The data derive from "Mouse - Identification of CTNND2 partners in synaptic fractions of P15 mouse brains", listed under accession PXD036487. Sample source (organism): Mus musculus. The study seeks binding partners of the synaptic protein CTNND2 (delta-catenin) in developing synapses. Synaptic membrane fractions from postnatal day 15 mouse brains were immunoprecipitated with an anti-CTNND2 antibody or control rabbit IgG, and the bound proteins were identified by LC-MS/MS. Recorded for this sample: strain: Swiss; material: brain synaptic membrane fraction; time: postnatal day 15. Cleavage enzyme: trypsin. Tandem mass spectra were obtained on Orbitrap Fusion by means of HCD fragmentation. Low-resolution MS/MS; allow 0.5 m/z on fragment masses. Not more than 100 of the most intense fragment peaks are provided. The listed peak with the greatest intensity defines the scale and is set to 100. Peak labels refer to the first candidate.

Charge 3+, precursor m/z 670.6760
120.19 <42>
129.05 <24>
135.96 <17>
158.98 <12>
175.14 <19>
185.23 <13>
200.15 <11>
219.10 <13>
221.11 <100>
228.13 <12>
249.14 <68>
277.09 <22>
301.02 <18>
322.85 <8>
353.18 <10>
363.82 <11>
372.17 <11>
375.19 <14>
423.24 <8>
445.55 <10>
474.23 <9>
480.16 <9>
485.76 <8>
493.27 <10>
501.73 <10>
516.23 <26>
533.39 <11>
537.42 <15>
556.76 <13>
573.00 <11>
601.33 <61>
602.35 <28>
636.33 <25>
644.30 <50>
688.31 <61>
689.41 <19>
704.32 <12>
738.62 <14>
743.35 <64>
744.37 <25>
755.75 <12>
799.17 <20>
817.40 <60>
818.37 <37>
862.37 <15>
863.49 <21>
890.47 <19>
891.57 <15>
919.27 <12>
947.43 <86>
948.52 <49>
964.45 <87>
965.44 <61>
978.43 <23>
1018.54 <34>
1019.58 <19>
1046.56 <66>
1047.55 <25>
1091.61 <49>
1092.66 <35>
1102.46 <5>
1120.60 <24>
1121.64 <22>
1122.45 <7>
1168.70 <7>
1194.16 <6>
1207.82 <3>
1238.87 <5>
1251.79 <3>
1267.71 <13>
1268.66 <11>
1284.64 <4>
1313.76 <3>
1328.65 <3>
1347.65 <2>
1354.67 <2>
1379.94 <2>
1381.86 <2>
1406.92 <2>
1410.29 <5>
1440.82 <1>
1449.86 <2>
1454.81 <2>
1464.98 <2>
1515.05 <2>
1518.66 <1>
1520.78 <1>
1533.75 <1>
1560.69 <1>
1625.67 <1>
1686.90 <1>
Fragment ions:
175.14,y1 +R
375.19,y3 +LS
601.33,y5 +PE
688.31,y6 +S
817.40,y7 +E
964.45,y8 +F
1120.60,y10 +GV
1267.71,y11 +F
516.23,b4
644.30,b5 +Q
322.85,b5²⁺
743.35,b6 +V
372.17,b6²⁺
890.47,b7 +F
947.43,b8 +G
1046.56,b9 +V
1102.46,y10-H2O
129.05,a1
862.37,y15²⁺ or a7
120.19,imm. F
602.35,y5+i
689.41,y6+i
744.37,b6+i
948.52,b8+i
965.44,y8+i
1047.55,b9+i
1268.66,y11+i
Top candidate: RMIDQVFGVFESPELSR
Est. probability: 99%
Lower-ranked matches: none
Monoisotopic mass: 2009.0040 Da | Share of listed intensity explained: 53% | Taxon: Mus musculus | Neutral mass: 2009.006 Da